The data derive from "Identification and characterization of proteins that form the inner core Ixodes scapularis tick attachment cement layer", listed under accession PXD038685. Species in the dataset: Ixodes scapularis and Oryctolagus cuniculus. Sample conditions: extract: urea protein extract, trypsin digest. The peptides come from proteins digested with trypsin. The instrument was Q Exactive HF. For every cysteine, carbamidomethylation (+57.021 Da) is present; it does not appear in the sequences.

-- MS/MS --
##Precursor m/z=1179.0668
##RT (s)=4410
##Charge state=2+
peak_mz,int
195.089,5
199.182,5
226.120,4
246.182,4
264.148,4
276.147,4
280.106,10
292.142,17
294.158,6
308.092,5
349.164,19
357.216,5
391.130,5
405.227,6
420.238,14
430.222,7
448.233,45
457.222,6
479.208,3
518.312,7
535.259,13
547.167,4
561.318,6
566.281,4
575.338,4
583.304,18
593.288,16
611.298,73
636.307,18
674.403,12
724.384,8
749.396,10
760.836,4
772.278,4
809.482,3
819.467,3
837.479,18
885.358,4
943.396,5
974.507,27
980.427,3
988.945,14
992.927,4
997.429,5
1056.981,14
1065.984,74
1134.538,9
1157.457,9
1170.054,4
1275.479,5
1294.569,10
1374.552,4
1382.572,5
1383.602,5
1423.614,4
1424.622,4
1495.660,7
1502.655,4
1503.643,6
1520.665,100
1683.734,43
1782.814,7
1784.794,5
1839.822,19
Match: LIPGHGVYPECCPQLTCEVK
Match probability: 0.99
Mods: only the fixed ones
Precursor mass error: +7.5 ppm
Intensity explained: 77%
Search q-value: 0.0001
Assigned peaks: y12 (1520.665); y18++ (1065.984); PGHGVY internal (611.298); PGHGV internal (448.233); y13 (1683.734); y8 (974.507); PGHG internal (349.164); y15 (1839.822); y5 (636.307); PGH internal (292.142); y16++ (988.945); y18-H2O++ (1056.981); y4 (535.259); b7 (674.403); y10 (1294.569); y6 (749.396); y9 (1134.538); y14 (1782.814); b5 (518.312); y12-NH3 (1503.643); IPGH internal (405.227); HGV internal (294.158); HGVY internal (457.222); GH internal (195.089); a2 (199.182); TCE internal (391.130); y3-H2O (357.216); y2 (246.182); b6 (575.338); y12-H2O (1502.655); y11 13C (1424.622); PQ internal (226.120); precursor-H2O++ (1170.054); PECCPQ internal (772.278); PECC internal (547.167); y11 (1423.614); y12++ (760.836); y16-NH3++ (980.427)